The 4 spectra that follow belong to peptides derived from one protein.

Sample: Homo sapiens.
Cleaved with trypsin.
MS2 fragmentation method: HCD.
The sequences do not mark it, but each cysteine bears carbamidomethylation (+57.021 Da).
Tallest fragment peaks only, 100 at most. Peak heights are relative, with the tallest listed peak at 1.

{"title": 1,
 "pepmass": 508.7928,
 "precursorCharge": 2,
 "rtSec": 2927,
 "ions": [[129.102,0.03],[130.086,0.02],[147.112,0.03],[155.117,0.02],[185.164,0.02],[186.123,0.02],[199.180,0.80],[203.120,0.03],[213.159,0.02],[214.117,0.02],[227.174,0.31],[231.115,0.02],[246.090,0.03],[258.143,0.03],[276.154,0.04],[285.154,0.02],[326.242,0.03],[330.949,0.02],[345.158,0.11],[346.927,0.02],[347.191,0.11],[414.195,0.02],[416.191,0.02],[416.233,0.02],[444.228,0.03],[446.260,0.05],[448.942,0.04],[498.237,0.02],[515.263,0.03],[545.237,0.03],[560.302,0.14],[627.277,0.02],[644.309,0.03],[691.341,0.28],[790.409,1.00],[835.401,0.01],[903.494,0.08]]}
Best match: LIVMNVAEK [99%]
Identified fragments:
  790.41 y7
  199.18 a2
  227.17 b2
  691.34 y6
  560.30 y5
  347.19 y3
  345.16 int VMN
  903.49 y8
  446.26 y4
  276.15 y2
  326.24 b3
  203.12 int VM-CO
  246.09 int MN
  147.11 y1
  444.23 int VMNV
  258.14 y2-H2O
  129.10 y1-H2O
  231.12 int VM
  185.16 int IV-CO
  416.19 int MNVA
  414.20 int NVAE
  214.12 int NV
  285.15 int NVA
  186.12 int NV-CO
  130.09 y1-NH3
  213.16 int IV

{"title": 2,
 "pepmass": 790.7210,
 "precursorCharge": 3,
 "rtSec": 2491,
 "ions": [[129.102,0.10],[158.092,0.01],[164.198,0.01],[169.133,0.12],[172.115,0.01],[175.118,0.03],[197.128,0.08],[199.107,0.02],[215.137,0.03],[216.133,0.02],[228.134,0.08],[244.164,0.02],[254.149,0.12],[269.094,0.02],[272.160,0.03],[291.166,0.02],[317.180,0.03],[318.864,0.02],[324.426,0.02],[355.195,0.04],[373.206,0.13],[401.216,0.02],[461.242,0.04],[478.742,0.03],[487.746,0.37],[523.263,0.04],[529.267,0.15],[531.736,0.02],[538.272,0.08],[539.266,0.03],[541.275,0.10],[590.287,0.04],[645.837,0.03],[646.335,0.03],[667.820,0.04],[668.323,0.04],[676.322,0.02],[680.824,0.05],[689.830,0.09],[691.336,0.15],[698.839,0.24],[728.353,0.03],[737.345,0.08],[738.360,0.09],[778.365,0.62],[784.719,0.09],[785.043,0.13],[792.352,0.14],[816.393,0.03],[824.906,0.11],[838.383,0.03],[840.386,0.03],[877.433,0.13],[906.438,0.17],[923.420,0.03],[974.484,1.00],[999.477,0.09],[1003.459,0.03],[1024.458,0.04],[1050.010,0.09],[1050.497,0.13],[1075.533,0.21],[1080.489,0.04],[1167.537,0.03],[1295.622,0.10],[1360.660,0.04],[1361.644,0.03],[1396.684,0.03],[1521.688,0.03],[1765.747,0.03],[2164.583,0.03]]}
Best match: GTITWYKDDSKTPVSTEQASR [99%]
Identified fragments:
  974.48 y9
  778.37 y7
  487.75 y9 2+
  698.84 b12 2+
  1075.53 y10
  906.44 y16 2+
  691.34 y6
  529.27 y10-H2O 2+
  785.04 precursor-NH3 3+
  877.43 y8
  373.21 b4
  169.13 int PV-CO
  254.15 b3-H2O
  824.91 y15 2+
  1295.62 b11
  541.28 b5-H2O
  1050.01 y18 2+
  784.72 precursor-H2O 3+
  999.48 y17 2+
  738.36 b13-H2O 2+
  689.83 b12-H2O 2+
  538.27 y10 2+
  197.13 int PV
  461.24 y4
  1080.49 b9
  590.29 y5
  355.20 b4-H2O
  1396.68 b12
  1167.54 b10
  175.12 y1
  215.14 int TI
  646.34 y12 2+ isotope
  478.74 y9-H2O 2+
  317.18 int SKT
  645.84 y12 2+
  816.39 y15-NH3 2+
  272.16 b3
  199.11 int TP
  216.13 int SK
  401.22 int ITW
  244.16 a3
  158.09 y1-NH3

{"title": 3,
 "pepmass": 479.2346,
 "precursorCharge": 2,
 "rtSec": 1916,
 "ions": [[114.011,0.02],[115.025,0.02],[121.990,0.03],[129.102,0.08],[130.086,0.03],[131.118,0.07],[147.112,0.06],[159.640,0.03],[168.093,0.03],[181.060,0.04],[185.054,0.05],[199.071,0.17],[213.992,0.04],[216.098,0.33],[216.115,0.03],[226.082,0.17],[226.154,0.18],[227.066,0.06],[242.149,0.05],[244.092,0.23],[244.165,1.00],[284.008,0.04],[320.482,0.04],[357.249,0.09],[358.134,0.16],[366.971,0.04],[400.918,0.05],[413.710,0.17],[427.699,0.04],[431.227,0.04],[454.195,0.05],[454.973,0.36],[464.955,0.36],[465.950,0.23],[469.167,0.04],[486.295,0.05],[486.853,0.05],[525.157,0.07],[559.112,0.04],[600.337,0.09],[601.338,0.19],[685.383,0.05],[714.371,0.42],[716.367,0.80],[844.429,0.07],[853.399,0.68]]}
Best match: NENNELPK [99%]
Identified fragments:
  244.17 y2
  714.37 y6
  216.10 a2
  244.09 b2
  226.15 y2-H2O
  226.08 b2-H2O
  358.13 b3
  357.25 y3
  600.34 y5
  129.10 y1-H2O
  227.07 b2-NH3
  147.11 y1
  486.30 y4
  130.09 y1-NH3

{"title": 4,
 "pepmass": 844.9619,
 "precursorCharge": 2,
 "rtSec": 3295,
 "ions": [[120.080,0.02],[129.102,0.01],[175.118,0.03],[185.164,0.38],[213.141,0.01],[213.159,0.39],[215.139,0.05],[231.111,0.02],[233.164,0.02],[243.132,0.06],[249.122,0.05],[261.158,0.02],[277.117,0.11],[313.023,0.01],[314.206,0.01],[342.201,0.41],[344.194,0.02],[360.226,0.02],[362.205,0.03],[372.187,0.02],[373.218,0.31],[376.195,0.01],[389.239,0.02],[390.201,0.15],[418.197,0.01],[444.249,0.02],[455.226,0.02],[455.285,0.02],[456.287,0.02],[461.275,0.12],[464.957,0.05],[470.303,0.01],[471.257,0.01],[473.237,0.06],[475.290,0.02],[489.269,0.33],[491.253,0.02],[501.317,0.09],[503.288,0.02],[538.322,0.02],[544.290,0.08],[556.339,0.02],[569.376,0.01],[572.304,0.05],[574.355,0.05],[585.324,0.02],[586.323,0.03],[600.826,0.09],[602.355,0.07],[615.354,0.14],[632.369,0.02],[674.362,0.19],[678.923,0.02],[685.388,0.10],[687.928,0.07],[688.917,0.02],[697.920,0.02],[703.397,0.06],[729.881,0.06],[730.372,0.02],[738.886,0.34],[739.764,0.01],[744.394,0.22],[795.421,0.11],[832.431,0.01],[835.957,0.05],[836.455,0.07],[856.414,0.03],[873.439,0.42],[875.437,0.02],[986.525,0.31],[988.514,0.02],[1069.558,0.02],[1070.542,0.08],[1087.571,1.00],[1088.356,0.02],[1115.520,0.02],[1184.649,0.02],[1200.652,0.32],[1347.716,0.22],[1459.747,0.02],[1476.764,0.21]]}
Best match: VIEFITLEENKPTR [99%]
Identified fragments:
  1087.57 y9
  873.44 y7
  342.20 b3
  213.16 b2
  185.16 a2
  738.89 y12 2+
  489.27 b4
  1200.65 y10
  986.53 y8
  373.22 y3
  744.39 y6
  1347.72 y11
  1476.76 y12
  674.36 y11 2+
  390.20 int IEF
  615.35 y5
  461.28 a4
  277.12 int EF
  795.42 y13 2+
  685.39 b6-H2O
  600.83 y10 2+
  501.32 y4
  1070.54 y9-NH3
  544.29 y9 2+
  602.36 b5
  836.46 precursor-NH3 2+
  703.40 b6
  243.13 int IE
  729.88 y12-H2O 2+
  249.12 int EF-CO
  574.36 a5
  215.14 int IT
  835.96 precursor-H2O 2+
  175.12 y1
  362.21 int FIT
  856.41 y7-NH3
  503.29 int IEFI
  120.08 immonium F
  233.16 int FI-CO
  1459.75 y12-NH3
  261.16 int FI
  475.29 int FITL
  1069.56 y9-H2O
  730.37 y12-NH3 2+
  372.19 int ENK
  344.19 int FIT-H2O
  471.26 b4-H2O
  314.21 a3

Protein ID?
Interleukin-1 receptor type 1 (IL1R1, P14778).

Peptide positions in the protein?
GTITWYKDDSKTPVSTEQASR (53-73), NENNELPK (150-157), LIVMNVAEK (181-189), VIEFITLEENKPTR (212-225).

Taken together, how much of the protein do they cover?
covered=52; length=569 residues; coverage=9%